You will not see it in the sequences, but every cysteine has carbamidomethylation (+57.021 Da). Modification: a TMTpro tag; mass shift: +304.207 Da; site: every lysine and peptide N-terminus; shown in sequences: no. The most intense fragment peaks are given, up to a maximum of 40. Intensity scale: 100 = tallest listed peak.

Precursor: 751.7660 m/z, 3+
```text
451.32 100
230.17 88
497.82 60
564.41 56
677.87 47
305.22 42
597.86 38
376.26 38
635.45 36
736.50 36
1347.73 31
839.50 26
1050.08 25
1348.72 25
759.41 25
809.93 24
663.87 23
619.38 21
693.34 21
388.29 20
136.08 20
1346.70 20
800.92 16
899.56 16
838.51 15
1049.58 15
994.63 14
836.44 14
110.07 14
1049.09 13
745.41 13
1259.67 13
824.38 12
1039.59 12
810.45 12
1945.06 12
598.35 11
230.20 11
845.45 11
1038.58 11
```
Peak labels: 451.32 is y1 | 564.41 is y2 | 635.45 is y3 | 736.50 is y4 | 899.56 is y5 | 1259.67 is y8 | 376.26 is b1 | 994.63 is b4 | 497.82 is b4^2 | 597.86 is b6^2 | 677.87 is b7^2 | 759.41 is b8^2 | 809.93 is b9^2 | 845.45 is b10^2 | 800.92 is b9-H2O^2 | 836.44 is b10-H2O^2 | 619.38 is internal KAD | 136.08 is immonium Y | 305.22 is whole tag
Rank 1: AKADAECYTALK
Reliability: 99%
Monoisotopic mass: 2252.2656 Da
Bond coverage: 8 of 11
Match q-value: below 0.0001
Species: Mus musculus
Order not fixed by the main ion series: K2-D4, A5-E6

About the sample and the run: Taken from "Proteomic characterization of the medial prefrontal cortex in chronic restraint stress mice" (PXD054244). In terms of species, the sample is from Mus musculus. For digestion, trypsin was used. Instrument for these spectra: Orbitrap Fusion Lumos.